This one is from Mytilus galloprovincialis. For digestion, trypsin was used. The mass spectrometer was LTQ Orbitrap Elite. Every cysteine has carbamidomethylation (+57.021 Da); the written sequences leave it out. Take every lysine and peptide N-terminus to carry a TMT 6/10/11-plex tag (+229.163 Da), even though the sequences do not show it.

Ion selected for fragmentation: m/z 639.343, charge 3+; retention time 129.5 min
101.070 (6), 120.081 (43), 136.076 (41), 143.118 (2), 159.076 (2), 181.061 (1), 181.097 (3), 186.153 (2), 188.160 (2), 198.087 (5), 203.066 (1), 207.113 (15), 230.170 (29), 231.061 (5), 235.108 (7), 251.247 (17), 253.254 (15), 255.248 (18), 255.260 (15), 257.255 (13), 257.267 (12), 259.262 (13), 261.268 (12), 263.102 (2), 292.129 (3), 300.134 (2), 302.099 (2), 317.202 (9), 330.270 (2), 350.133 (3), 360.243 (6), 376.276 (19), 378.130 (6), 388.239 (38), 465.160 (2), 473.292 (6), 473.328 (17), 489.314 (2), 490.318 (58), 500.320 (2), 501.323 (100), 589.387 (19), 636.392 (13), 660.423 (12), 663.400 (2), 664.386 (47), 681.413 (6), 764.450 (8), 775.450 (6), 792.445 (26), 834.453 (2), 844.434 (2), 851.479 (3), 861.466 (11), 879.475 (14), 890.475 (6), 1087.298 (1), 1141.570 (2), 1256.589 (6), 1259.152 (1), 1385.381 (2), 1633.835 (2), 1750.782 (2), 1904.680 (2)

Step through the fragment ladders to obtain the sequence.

In neutral form, the 3+ precursor at m/z 639.343 has a mass of 1915.007 Da.

y fragments, read from the C-terminus, starting with one water and one proton (19.018):
y1 376.276: +357.258 = K(+229.16)
y2 490.318: +114.042 = N
y3 589.387: +99.069 = V
y4 660.423: +71.036 = A
y5 775.450: +115.027 = D
y6 890.475: +115.025 = D
MH+ exceeds the last y ion by 1025.54, corresponding to residues left unassigned

b ladder, read from the N-terminal end, beginning with a proton (1.007):
b1 317.202: +316.195 = S with the terminal +229.16
b2 388.239: +71.037 = A
b3 501.323: +113.084 = L/I
b4 664.386: +163.063 = Y
b5 792.445: +128.059 = Q
b6 879.475: +87.030 = S
b8 1141.570: +262.095 = perhaps D + F, or M + M (order unknown)
b9 1256.589: +115.019 = D

Between the cleavages of b 879.475 and y 890.475, by the precursor mass: 147.07 = F

SALYQSFDDAVNK matches; calculated mass 1915.009 Da. These steps cannot tell L from I.

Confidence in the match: very strong, 99%
Matched peaks: Q immonium at 101.070; F immonium at 120.081; Y immonium at 136.076; int DD-CO at 203.066; int SF-CO at 207.113; intact tag at 230.170; int DD at 231.061; int SF at 235.108; int FD at 263.102; int YQ at 292.129; int DDA at 302.099; b1+ at 317.202; int SFD at 350.133; a2+ at 360.243; y1+ at 376.276; int FDD at 378.130; b2+ at 388.239; int SFDD at 465.160; y2-NH3+ at 473.292; a3+ at 473.328; y2+ at 490.318; b3+ at 501.323; y3+ at 589.387; a4+ at 636.392; y4+ at 660.423; b4+ at 664.386; a5+ at 764.450; y5+ at 775.450; b5+ at 792.445; a6+ at 851.479; b6-H2O+ at 861.466; b6+ at 879.475; y6+ at 890.475; b8+ at 1141.570; b9+ at 1256.589